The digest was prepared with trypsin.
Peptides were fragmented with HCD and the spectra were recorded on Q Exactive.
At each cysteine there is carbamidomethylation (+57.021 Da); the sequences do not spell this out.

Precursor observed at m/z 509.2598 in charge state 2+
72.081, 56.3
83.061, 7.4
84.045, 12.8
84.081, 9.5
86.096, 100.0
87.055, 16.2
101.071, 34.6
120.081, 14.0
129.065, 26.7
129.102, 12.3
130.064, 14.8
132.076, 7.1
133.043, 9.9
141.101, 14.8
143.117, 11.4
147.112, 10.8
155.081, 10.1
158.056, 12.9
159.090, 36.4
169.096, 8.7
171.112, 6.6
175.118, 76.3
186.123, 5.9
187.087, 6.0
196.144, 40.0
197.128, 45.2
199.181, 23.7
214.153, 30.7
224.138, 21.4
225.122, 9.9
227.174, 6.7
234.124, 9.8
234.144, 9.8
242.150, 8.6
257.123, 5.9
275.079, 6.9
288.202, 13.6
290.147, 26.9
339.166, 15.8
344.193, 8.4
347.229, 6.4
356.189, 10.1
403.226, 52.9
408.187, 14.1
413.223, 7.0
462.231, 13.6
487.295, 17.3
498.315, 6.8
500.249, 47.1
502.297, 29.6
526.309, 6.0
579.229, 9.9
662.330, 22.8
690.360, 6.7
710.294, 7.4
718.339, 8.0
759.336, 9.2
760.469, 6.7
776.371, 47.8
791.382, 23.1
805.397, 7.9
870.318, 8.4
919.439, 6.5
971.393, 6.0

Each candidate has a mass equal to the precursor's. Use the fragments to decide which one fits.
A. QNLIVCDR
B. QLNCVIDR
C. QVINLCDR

Answer B: QLNCVIDR. How many b and y ions does each candidate match? 4 for A, 8 for B and 2 for C.

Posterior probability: 0.99
Fragment matches:
72.081  imm. V
84.045  imm. Q-NH3
86.096  imm. L/I
87.055  imm. N
101.071  a1
133.043  imm. C(cam)
175.118  y1
214.153  a2
224.138  b2-H2O
225.122  b2-NH3
242.150  b2
275.079  internal-NC
290.147  y2
339.166  b3-NH3
356.189  b3
403.226  y3
500.249  p-H2O++
502.297  y4
662.330  y5
759.336  y6-NH3
776.371  y6